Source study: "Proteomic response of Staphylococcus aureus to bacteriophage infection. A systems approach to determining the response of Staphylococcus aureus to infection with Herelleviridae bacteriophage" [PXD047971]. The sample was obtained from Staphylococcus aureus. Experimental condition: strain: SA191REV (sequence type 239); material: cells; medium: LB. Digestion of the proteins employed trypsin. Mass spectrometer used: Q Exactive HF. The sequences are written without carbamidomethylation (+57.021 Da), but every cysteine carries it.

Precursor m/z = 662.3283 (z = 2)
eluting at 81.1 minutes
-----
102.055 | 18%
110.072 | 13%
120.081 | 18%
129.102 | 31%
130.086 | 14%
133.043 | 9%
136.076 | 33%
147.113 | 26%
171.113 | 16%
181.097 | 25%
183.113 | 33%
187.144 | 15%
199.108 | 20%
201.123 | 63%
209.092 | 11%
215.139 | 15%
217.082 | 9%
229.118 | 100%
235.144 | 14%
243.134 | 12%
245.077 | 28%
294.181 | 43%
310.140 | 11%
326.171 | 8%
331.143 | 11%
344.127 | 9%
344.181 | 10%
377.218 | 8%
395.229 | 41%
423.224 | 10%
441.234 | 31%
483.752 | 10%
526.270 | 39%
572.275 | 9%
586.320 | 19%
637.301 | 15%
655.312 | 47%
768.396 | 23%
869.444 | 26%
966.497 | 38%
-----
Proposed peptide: IDEPTLEMTFK, 0.99
Modifications: none | Monoisotopic mass: 1322.6428 Da | Cleavages seen: 9 of 10 | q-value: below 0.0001 | Stretches of unproven order: I1-D2
Interpreted peaks:
-----
102.055 | 18% = Imm-E
110.072 | 13% = ?
120.081 | 18% = Imm-F
129.102 | 31% = y1-H2O
130.086 | 14% = y1-NH3
133.043 | 9% = ?
136.076 | 33% = ?
147.113 | 26% = y1
171.113 | 16% = int(PT-CO)
181.097 | 25% = int(PT-H2O)
183.113 | 33% = ?
187.144 | 15% = int(TL-CO)
199.108 | 20% = int(PT)
201.123 | 63% = a2
209.092 | 11% = ?
215.139 | 15% = int(TL)
217.082 | 9% = int(DE-CO)
229.118 | 100% = b2
235.144 | 14% = ?
243.134 | 12% = int(LE)
245.077 | 28% = int(DE)
294.181 | 43% = y2
310.140 | 11% = ?
326.171 | 8% = int(TLE-H2O)
331.143 | 11% = ?
344.127 | 9% = ?
344.181 | 10% = int(TLE)
377.218 | 8% = y3-H2O
395.229 | 41% = y3
423.224 | 10% = ?
441.234 | 31% = int(EPTL)
483.752 | 10% = y8^2
526.270 | 39% = y4
572.275 | 9% = int(PTLEM)
586.320 | 19% = ?
637.301 | 15% = y5-H2O
655.312 | 47% = y5
768.396 | 23% = y6
869.444 | 26% = y7
966.497 | 38% = y8
-----